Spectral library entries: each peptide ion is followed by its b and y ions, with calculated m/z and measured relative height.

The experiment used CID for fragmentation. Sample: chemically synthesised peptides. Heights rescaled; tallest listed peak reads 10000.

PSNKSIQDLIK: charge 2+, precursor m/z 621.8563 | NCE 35
185.092;300 "b2",
257.635;200 "b5(2+)",
260.197;1600 "y2",
299.135;100 "b3",
314.177;200 "b6(2+)",
373.281;3401 "y3",
378.206;300 "b7(2+)",
408.745;2300 "y7(2+)",
427.230;2200 "b4",
435.719;800 "b8(2+)",
472.792;800 "y8(2+)",
488.308;2600 "y4",
492.261;2800 "b9(2+)",
514.262;1700 "b5",
529.814;6201 "y9(2+)",
548.803;900 "b10(2+)",
573.330;6401 "y10(2+)",
616.366;200 "y5",
627.346;1200 "b6",
729.451;3000 "y6",
755.405;1899 "b7",
816.483;10000 "y7",
870.432;3799 "b8",
944.578;200 "y8",
983.516;4399 "b9",
1058.620;3301 "y9",
1096.600;5098 "b10",
1145.652;1600 "y10"

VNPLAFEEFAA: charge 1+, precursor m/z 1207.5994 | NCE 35
642.361;400 "b6",
713.314;400 "y6",
771.404;900 "b7",
784.351;100 "y7",
900.446;2100 "b8",
994.488;2100 "y9",
1047.515;7202 "b9",
1108.531;300 "y10",
1118.552;10000 "b10"

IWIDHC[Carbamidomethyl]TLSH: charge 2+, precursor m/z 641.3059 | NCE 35
243.109;1538 "y2",
300.171;5825 "b2",
333.174;330 "b5(2+)",
356.193;659 "y3",
377.669;330 "y6(2+)",
413.255;1099 "b3",
435.182;1318 "y7(2+)",
457.241;2197 "y4",
491.724;6045 "y8(2+)",
520.255;769 "b8(2+)",
528.282;6045 "b4",
563.771;989 "b9(2+)",
584.764;4944 "y9(2+)",
617.271;4834 "y5",
665.341;439 "b5",
754.330;4834 "y6",
825.371;549 "b6",
869.357;5386 "y7",
926.419;769 "b7",
982.441;10000 "y8",
1039.503;3406 "b8",
1126.535;4175 "b9",
1168.520;220 "y9"

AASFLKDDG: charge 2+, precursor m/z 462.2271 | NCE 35
143.081;1100 "b2",
191.066;200 "y2",
230.114;1000 "b3",
274.140;100 "y5(2+)",
306.093;300 "y3",
347.674;300 "y6(2+)",
377.182;700 "b4",
391.190;3601 "y7(2+)",
424.711;3501 "b8(2+)",
426.709;500 "y8(2+)",
434.188;3101 "y4",
490.266;1400 "b5",
547.272;3501 "y5",
618.361;400 "b6",
694.341;2200 "y6",
733.388;500 "b7",
781.373;10000 "y7",
848.415;200 "b8",
852.410;100 "y8"

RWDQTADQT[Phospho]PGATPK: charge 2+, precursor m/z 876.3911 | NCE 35
343.188;500 "b2",
345.213;1000 "y3",
416.250;200 "y4",
437.196;100 "b7(2+)",
440.202;400 "y8(2+)",
458.215;2900 "b3",
473.272;200 "y5",
497.716;100 "y9(2+)",
501.225;200 "b8(2+)",
533.234;200 "y10(2+)",
570.325;10000 "y6",
583.758;100 "y11(2+)",
586.273;400 "b4",
591.732;400 "b9(2+)",
640.259;300 "b10(2+)",
647.787;100 "y12(2+)",
668.770;200 "b11(2+)",
687.321;500 "b5",
704.288;500 "b12(2+)",
705.301;500 "y13(2+)",
751.339;400 "y7",
754.812;400 "b13(2+)",
758.358;1100 "b6",
798.341;300 "y14(2+)",
803.338;200 "b14(2+)",
994.424;300 "y9",
1001.444;800 "b8",
1065.461;200 "y10",
1166.509;100 "y11",
1182.458;700 "b9",
1294.568;200 "y12",
1336.532;300 "b11",
1407.569;1600 "b12",
1409.594;100 "y13",
1508.617;700 "b13"

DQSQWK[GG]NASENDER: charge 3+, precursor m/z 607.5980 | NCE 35
175.119;100 "y1",
244.093;2400 "b2",
304.162;2200 "y2",
331.125;600 "b3",
375.157;500 "y6(2+)",
410.675;500 "y7(2+)",
419.188;500 "y3",
444.204;800 "b6(2+)",
459.183;1300 "b4",
467.697;1200 "y8(2+)",
501.225;500 "b7(2+)",
533.231;2100 "y4",
536.744;2300 "b8(2+)",
580.260;2200 "b9(2+)",
588.766;2400 "y9(2+)",
645.263;2300 "b5",
662.274;2600 "y5",
681.805;3201 "y10(2+)",
701.803;300 "b11(2+)",
745.835;1700 "y11(2+)",
749.306;5801 "y6",
759.316;1600 "b12(2+)",
789.351;10000 "y12(2+)",
820.343;1400 "y7",
853.380;100 "y13(2+)",
887.401;1000 "b6",
934.386;1400 "y8",
1001.444;200 "b7",
1072.481;200 "b8"

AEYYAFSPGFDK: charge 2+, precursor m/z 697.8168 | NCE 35
201.087;200 "b2",
262.140;400 "y2",
364.150;1899 "b3",
409.208;200 "y3",
434.714;300 "y8(2+)",
466.230;200 "y4",
527.214;1300 "b4",
563.282;5098 "y5",
598.251;10000 "b5",
650.314;8301 "y6",
662.298;200 "y11(2+)",
745.319;4399 "b6",
797.383;8701 "y7",
832.351;2600 "b7",
868.420;7002 "y8",
986.425;200 "b9",
1031.483;3701 "y9",
1133.494;800 "b10",
1194.547;2300 "y10",
1248.521;300 "b11"

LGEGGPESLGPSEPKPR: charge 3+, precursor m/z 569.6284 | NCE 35
171.113;300 "b2",
249.163;200 "y4(2+)",
272.172;200 "y2",
300.155;400 "b3",
357.177;300 "b4",
405.727;700 "y7(2+)",
414.198;300 "b5",
434.238;2900 "y8(2+)",
490.780;1100 "y9(2+)",
497.319;700 "y4",
534.296;2100 "y10(2+)",
598.817;300 "y11(2+)",
640.294;100 "b7",
647.344;6001 "y12(2+)",
675.854;3701 "y13(2+)",
704.365;10000 "y14(2+)",
713.394;400 "y6",
727.326;100 "b8",
768.886;3899 "y15(2+)",
797.397;7100 "y16(2+)",
810.447;300 "y7",
840.410;200 "b9",
867.468;300 "y8"